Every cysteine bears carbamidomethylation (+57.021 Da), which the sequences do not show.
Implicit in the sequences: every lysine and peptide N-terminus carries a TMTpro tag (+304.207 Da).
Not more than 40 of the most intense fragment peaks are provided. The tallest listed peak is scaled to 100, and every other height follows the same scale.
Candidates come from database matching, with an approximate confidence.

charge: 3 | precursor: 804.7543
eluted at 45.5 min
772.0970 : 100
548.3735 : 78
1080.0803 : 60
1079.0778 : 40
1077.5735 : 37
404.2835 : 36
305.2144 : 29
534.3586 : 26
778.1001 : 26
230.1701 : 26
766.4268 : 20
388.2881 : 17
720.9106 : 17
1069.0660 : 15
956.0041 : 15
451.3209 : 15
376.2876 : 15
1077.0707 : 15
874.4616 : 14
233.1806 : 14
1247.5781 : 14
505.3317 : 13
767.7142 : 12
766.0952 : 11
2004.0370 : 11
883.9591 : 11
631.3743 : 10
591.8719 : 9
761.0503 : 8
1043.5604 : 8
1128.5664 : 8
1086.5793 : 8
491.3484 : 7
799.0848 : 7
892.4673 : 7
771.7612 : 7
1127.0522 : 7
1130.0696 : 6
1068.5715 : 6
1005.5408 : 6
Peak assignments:
cleaved tag 305.21
a1 376.29
b1 404.28
y1 451.32
b2 505.33
y4++ 534.36
y2 548.37
y5++ 591.87
b4-H3PO4 631.37
y7++ 720.91
prec-H3PO4+++ 772.10
prec-NH3+++ 799.08
b6-H3PO4 874.46
b11-H3PO4++ 883.96
y12-H3PO4++ 956.00
b9-H3PO4 1247.58
Suggested sequence: VTGS(ph)QDEEDSKPK
Probability: 98%
Next best: -
Modified residues: phosphorylation on S4 | Molecular formula: C81[13C]21H170N19[15N]6O38P | Theoretical neutral mass: 2411.2403 Da | Share of listed intensity explained: 52% | Cleavages seen: 7 of 12 | From protein: Calnexin (Canx, P35564)

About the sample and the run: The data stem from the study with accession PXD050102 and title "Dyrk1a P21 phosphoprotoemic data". Taxon: Mus musculus. The sample: material: whole brain; time: postnatal day 21; extract: phosphopeptide immunoaffinity enrichment. enzyme=trypsin. Run on Orbitrap Fusion, fragmented with HCD.